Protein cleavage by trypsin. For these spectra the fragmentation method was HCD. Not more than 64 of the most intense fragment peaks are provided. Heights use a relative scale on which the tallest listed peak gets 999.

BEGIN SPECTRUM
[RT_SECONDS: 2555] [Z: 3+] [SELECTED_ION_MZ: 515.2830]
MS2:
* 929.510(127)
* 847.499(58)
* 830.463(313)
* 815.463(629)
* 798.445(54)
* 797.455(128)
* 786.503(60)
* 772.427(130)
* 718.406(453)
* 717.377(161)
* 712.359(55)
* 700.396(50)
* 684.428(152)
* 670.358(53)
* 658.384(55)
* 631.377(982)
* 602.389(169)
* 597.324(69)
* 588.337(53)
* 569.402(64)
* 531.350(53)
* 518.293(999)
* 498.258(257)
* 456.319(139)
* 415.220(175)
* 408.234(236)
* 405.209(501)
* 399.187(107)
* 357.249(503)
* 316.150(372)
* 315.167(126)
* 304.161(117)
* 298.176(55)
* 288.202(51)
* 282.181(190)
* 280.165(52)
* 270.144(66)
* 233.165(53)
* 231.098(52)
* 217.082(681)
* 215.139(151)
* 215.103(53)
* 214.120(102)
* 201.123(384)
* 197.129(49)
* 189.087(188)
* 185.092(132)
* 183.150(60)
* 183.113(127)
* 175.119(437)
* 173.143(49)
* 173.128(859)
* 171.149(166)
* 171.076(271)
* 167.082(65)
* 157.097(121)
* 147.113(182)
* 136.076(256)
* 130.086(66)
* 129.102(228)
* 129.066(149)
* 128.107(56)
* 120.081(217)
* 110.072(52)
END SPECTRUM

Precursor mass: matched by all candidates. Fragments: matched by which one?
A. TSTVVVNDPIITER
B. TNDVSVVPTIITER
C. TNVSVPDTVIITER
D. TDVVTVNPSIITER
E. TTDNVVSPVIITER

The peptide is TDVVTVNPSIITER (D). Matches among the b and y ions: 6 for A, 5 for B, 6 for C, 12 for D and 5 for E.

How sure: firm
Annotated peaks:
175.119	y1+
304.161	y2+
405.209	y3+
518.293	y4+
631.377	y5+
718.406	y6+
815.463	y7+
408.234	y7++
929.510	y8+
217.082	b2+
316.150	b3+
415.220	b4+
700.396	y6-H2O+
797.455	y7-H2O+
498.258	b5-H2O+
597.324	b6-H2O+
189.087	a2+
157.097	internal PS-CO
167.082	internal PS-H2O
173.128	internal VT-CO
183.113	internal VT-H2O
185.092	internal PS
197.129	internal IT-H2O
201.123	internal VT
214.120	internal VN
215.103	internal DV
215.139	internal IT
231.098	internal TE
280.165	internal PSI-H2O
298.176	internal PSI
315.167	internal TVN